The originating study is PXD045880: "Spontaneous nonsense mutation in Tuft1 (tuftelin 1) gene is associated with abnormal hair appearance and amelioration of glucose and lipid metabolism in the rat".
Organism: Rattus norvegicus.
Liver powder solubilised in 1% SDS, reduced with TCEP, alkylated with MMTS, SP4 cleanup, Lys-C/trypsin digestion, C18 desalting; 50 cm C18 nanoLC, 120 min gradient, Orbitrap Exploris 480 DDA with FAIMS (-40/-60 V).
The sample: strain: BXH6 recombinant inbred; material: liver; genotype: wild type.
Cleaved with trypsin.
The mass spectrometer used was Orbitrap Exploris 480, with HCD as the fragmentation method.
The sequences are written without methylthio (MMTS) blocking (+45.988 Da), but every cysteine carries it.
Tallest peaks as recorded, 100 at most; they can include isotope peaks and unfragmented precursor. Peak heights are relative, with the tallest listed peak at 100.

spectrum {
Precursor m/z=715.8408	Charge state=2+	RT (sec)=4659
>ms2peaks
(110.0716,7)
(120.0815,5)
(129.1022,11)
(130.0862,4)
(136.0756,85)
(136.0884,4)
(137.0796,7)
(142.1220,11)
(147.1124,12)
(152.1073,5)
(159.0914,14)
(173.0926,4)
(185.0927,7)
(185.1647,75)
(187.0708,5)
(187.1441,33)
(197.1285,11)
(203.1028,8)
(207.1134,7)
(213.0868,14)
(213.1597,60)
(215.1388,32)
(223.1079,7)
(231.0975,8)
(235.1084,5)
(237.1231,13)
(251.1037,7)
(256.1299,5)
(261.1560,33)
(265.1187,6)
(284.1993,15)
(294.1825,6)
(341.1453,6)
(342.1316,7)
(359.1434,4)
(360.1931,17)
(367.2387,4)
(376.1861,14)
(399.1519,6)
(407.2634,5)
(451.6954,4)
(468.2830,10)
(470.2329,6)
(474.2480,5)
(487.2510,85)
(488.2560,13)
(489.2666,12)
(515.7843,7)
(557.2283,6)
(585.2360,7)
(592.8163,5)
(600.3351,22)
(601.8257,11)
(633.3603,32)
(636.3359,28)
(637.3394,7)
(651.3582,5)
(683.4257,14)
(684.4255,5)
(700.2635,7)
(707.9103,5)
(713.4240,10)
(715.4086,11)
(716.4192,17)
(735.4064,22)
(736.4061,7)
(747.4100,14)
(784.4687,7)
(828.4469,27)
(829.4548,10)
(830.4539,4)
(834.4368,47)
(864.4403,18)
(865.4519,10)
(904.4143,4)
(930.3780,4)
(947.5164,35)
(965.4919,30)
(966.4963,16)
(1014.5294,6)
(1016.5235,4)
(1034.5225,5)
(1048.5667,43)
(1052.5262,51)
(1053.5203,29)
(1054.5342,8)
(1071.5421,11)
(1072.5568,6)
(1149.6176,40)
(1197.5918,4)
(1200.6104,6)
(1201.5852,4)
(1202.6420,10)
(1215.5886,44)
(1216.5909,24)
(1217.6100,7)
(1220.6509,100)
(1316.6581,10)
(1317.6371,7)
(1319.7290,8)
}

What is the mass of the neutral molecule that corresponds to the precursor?
With 1.00728 as the proton mass, (m/z − 1.00728) × 2 = 1429.667 Da.

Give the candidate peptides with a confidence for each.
{"ETEGWDILPENK": "90%"}

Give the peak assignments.
ion	m/z
y4	487.2510
y2	261.1560
y7	828.4469
y5	600.3351
b2-H2O	213.0868
immonium W	159.0914
y4+i	488.2560
y1	147.1124
y1-H2O	129.1022
y9	1071.5421
y6	713.4240
y7+i	829.4548
a2	203.1028
b2	231.0975
b5-H2O	585.2360
b6-H2O	700.2635
b3-H2O	342.1316
b4-H2O	399.1519
y8	1014.5294
y4-NH3	470.2329
y10	1200.6104
internal-PEN	341.1453
y7+2i	830.4539
y1-NH3	130.0862

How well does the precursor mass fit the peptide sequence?
From the calculated m/z, 715.8435, an error of -3.8 ppm follows.

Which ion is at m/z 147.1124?
m/z 147.1124 represents y1, namely the last residue (K), charge 1+.

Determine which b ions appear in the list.
b2.